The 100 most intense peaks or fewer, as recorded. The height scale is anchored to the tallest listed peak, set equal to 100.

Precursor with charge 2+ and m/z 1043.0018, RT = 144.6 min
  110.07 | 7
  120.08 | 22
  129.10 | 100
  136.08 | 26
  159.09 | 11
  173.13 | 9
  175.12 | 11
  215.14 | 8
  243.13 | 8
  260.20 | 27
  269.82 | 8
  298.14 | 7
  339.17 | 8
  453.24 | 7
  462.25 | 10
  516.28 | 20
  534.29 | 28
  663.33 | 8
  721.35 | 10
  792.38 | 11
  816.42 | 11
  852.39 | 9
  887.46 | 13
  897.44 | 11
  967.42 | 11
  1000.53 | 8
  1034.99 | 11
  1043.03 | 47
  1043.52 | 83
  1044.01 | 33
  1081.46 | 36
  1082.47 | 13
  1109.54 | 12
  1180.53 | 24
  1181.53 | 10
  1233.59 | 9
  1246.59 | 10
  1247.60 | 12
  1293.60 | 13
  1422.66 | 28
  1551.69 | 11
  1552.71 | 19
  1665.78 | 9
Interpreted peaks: 260.20 y2, 462.25 y4, 721.35 y6, 852.39 y7, 967.42 y8, 1081.46 y9, 1180.53 y10, 1293.60 y11, 1422.66 y12, 1551.69 y13, 534.29 b4, 663.33 b5, 792.38 b6, 1233.59 b10, 129.10 y1-18, 516.28 b4-18, 887.46 b7-18, 215.14 LE-28 internal, 243.13 LE internal, 136.08 imm Y, 1082.47 y9 13C, 1181.53 y10 13C
Peptide: EYKLEELVNDMMQSDLK, very high, 99%
Modifications: none
Calculated monoisotopic mass: 2083.9806 Da
Mass error: +4.1 ppm
Intensity explained: 55%
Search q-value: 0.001

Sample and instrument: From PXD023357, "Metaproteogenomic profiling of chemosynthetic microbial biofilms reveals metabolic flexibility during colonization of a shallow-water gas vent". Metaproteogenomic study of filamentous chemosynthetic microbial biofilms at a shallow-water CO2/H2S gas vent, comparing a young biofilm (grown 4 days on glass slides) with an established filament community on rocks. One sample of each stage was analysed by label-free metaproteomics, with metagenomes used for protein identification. Conditions of this sample: organism: microbial mat metagenome (Epsilon- and Gammaproteobacteria); material: filamentous microbial biofilm; setting: shallow-water marine gas vent, about 3 m depth; extract: total protein, Laemmli buffer and urea, in-gel trypsin digest; method: label-free nanoLC-MS/MS, C18, Q Exactive HF, data-dependent acquisition. Protein digestion was performed with trypsin.